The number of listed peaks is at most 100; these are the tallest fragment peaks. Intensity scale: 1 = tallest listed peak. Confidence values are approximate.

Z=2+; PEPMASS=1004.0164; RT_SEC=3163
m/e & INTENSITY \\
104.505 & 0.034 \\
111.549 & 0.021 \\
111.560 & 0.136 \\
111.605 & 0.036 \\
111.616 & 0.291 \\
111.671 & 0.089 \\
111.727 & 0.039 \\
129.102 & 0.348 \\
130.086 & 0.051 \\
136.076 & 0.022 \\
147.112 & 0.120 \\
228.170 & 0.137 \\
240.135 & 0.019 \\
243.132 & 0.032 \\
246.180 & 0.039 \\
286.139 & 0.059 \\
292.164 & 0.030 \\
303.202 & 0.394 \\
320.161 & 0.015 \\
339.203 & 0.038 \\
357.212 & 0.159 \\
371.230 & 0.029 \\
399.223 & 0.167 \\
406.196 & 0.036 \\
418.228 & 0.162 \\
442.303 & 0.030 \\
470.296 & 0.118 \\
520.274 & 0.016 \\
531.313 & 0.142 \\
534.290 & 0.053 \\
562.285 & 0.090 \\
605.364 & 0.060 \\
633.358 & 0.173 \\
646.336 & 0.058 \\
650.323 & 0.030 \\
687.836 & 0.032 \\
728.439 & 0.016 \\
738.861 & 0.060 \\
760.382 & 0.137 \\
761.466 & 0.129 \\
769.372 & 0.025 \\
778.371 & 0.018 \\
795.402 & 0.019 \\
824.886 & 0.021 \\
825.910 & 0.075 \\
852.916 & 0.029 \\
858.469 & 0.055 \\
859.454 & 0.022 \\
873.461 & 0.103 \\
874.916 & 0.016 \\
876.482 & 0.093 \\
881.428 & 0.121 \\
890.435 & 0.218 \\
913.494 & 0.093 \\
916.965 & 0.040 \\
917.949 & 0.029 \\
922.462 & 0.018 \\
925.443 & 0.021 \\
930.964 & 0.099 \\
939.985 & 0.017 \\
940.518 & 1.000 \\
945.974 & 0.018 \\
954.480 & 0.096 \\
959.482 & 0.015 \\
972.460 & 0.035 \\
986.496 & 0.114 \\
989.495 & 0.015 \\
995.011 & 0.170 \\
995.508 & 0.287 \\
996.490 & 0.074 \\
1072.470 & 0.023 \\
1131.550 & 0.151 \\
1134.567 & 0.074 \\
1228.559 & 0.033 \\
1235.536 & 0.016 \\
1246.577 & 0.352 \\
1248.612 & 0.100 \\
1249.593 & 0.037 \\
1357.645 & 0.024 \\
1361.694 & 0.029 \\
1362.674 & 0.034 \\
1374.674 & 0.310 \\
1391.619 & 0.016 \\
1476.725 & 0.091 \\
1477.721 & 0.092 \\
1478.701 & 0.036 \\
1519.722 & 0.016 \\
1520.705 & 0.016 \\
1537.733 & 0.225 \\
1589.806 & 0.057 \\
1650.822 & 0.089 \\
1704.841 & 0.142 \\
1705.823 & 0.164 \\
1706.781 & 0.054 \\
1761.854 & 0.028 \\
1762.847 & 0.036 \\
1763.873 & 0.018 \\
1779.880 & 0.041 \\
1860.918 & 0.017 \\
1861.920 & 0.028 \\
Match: VKELYKDEEINDIDGVK
Certainty: 50%
Next best: VKEIYKDEEINDIDGVK (50%)
Precursor neutral mass: 2006.018 Da
Peak assignments for the first candidate: {"129.102": "y1-H2O", "130.086": "y1-NH3", "136.076": "imm Y", "147.112": "y1", "228.170": "b2", "243.132": "int(EL)", "246.180": "y2", "286.139": "int(IDG)", "292.164": "int(YK)", "303.202": "y3", "339.203": "b3-H2O", "357.212": "b3", "371.230": "int(KEL)", "406.196": "int(ELY)", "418.228": "y4", "442.303": "a4", "470.296": "b4", "520.274": "int(LYKD)", "531.313": "y5", "534.290": "int(KELY)", "605.364": "a5", "633.358": "b5", "646.336": "y6", "687.836": "y12^2", "738.861": "b12^2", "760.382": "y7", "769.372": "y13^2", "795.402": "b13^2", "825.910": "y14^2", "852.916": "b14^2", "858.469": "b7-H2O", "859.454": "b7-NH3", "873.461": "y8", "876.482": "b7", "881.428": "b15^2", "890.435": "y15^2", "930.964": "b16^2", "945.974": "y16-NH3^2", "954.480": "y16^2", "995.011": "p-H2O^2", "995.508": "p-NH3^2", "1131.550": "y10", "1134.567": "b9", "1228.559": "y11-H2O", "1246.577": "y11", "1357.645": "y12-NH3", "1361.694": "b11", "1374.674": "y12", "1476.725": "b12", "1477.721": "b12 iso1", "1519.722": "y13-H2O", "1520.705": "y13-NH3", "1537.733": "y13", "1589.806": "b13", "1650.822": "y14", "1704.841": "b14", "1761.854": "b15", "1762.847": "y15-NH3", "1860.918": "b16", "1861.920": "b16 iso1"}

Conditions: The proteins had been digested by trypsin. Instrument = Orbitrap Exploris 480; fragmentation = HCD.